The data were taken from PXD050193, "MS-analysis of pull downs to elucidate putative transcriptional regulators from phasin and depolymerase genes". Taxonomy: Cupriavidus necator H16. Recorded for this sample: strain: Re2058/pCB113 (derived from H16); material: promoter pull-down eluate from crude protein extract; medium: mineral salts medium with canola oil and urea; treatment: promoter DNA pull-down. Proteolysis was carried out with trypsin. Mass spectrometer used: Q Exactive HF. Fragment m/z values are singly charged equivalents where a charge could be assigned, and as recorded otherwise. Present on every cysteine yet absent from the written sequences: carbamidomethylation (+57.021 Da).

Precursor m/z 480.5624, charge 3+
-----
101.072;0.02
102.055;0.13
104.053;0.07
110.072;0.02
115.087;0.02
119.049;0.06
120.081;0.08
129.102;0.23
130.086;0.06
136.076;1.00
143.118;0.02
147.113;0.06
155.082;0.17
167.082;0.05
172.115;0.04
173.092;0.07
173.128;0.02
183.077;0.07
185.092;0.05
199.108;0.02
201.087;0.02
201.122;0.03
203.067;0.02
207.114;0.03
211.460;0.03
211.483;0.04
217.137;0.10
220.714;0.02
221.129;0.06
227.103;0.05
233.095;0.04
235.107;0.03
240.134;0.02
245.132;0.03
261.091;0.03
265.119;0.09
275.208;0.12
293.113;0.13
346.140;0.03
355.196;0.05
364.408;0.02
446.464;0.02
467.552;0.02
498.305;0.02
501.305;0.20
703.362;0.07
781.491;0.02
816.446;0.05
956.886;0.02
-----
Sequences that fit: {"EAYEMLSDPEKK": "very high, 99%"}
Modified residues: none | Elemental formula: C62H98N14O23S | Explained intensity: 78% | Backbone bonds with an ion: 6 of 11 | Protein: Chaperone protein DnaJ (dnaJ, Q0K758) | Protein positions: 55-66 | Taxon: Cupriavidus necator | Order not fixed by the main ion series: E1-A2, Y3-M5, S7-D8, P9-E10
Matched peaks:
-----
101.072;0.02 <?>
102.055;0.13 <a1+>
104.053;0.07 <M immonium>
110.072;0.02 <?>
115.087;0.02 <?>
119.049;0.06 <?>
120.081;0.08 <?>
129.102;0.23 <y1-H2O+>
130.086;0.06 <y1-NH3+>
136.076;1.00 <Y immonium>
143.118;0.02 <?>
147.113;0.06 <y1+>
155.082;0.17 <?>
167.082;0.05 <?>
172.115;0.04 <?>
173.092;0.07 <a2+>
173.128;0.02 <int LS-CO>
183.077;0.07 <b2-H2O+>
185.092;0.05 <?>
199.108;0.02 <int PE-CO>
201.087;0.02 <b2+>
201.122;0.03 <int LS>
203.067;0.02 <int SD>
207.114;0.03 <int AY-CO>
211.460;0.03 <?>
211.483;0.04 <?>
217.137;0.10 <int ML-CO>
220.714;0.02 <?>
221.129;0.06 <?>
227.103;0.05 <int PE>
233.095;0.04 <int EM-CO>
235.107;0.03 <int AY>
240.134;0.02 <?>
245.132;0.03 <int ML>
261.091;0.03 <int EM>
265.119;0.09 <int YE-CO>
275.208;0.12 <y2+>
293.113;0.13 <int YE>
346.140;0.03 <b3-H2O+>
355.196;0.05 <int PEK>
364.408;0.02 <?>
446.464;0.02 <?>
467.552;0.02 <?>
498.305;0.02 <?>
501.305;0.20 <y4+>
703.362;0.07 <y6+>
781.491;0.02 <?>
816.446;0.05 <y7+>
956.886;0.02 <?>
-----